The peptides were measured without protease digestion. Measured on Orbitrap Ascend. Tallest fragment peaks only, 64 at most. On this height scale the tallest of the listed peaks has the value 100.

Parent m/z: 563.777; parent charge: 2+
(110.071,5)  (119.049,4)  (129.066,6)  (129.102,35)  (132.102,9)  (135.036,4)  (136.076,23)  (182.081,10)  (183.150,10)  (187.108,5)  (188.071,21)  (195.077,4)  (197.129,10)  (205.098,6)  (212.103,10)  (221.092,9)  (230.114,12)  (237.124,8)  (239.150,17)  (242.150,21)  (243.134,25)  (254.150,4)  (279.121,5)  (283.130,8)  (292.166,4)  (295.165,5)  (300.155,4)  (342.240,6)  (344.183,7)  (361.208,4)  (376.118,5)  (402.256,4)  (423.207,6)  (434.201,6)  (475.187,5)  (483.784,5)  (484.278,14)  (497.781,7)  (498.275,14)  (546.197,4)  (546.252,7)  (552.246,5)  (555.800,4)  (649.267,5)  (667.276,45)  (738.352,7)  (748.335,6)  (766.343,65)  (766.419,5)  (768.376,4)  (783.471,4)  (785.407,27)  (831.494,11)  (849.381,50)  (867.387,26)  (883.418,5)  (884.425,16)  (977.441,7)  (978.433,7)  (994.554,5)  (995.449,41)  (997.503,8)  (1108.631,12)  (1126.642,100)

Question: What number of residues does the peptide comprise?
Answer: Its length is 9 residues.

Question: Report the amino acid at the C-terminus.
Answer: L/I = leucine or isoleucine.

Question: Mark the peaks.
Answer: 132.102 is y1, 361.208 is y3, 292.166 is b2, 423.207 is b3, 552.246 is b4, 667.276 is b5, 766.343 is b6, 867.387 is b7, 434.201 is b7^2+, 995.449 is b8, 242.150 is y2-H2O, 243.134 is y2-NH3, 344.183 is y3-NH3, 649.267 is b5-H2O, 748.335 is b6-H2O, 849.381 is b7-H2O, 977.441 is b8-H2O, 738.352 is a6, 212.103 is internal TQ-H2O, 230.114 is internal TQ, 376.118 is internal MED, 475.187 is internal MEDV, 136.076 is immonium Y

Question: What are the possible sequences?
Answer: KYMEDVTQI
Confidence: confident

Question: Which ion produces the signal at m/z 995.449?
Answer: m/z 995.449 is identified as b8, representing the first 8 residues (KYMEDVTQ), charge 1+.

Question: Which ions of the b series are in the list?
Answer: b2, b3, b4, b5, b6, b7 and b8.

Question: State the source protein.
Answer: Protein phosphatase 1D (PPM1D, O15297), residues 19 to 27.

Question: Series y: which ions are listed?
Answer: y1 and y3.